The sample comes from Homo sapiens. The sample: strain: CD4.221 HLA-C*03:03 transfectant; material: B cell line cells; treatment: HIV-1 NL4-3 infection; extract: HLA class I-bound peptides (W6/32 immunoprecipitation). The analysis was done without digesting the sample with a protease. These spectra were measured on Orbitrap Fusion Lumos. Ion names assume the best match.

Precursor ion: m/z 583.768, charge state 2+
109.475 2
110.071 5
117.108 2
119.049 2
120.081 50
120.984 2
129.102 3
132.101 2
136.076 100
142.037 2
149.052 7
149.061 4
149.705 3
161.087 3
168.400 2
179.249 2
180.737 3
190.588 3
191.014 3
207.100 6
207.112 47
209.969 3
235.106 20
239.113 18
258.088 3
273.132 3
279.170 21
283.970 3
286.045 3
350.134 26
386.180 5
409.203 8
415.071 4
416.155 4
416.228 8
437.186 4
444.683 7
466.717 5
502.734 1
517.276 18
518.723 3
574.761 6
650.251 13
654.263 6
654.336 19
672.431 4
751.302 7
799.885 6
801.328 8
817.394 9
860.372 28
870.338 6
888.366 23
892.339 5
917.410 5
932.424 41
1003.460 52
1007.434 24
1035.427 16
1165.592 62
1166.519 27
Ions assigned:
132.10 → y1
279.17 → y2
416.23 → y3
517.28 → y4
654.34 → y5
817.39 → y6
409.20 → y6++
932.42 → y7
466.72 → y7++
1003.46 → y8
235.11 → b2
350.13 → b3
650.25 → b5
751.30 → b6
888.37 → b7
444.68 → b7++
1035.43 → b8
870.34 → b7-H2O
207.11 → a2
860.37 → a7
1007.43 → a8
574.76 → parent-H2O++
1166.52 → parent
239.11 → internal-HT
386.18 → internal-THF
416.16 → internal-DYH
110.07 → H immonium
120.08 → F immonium
136.08 → Y immonium
Assignment: YADYHTHFL
Reliability: confident
PTMs: none
Calculated monoisotopic mass: 1165.5193 Da
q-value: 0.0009
Neutral mass: 1165.521 Da
Order taken from the database: none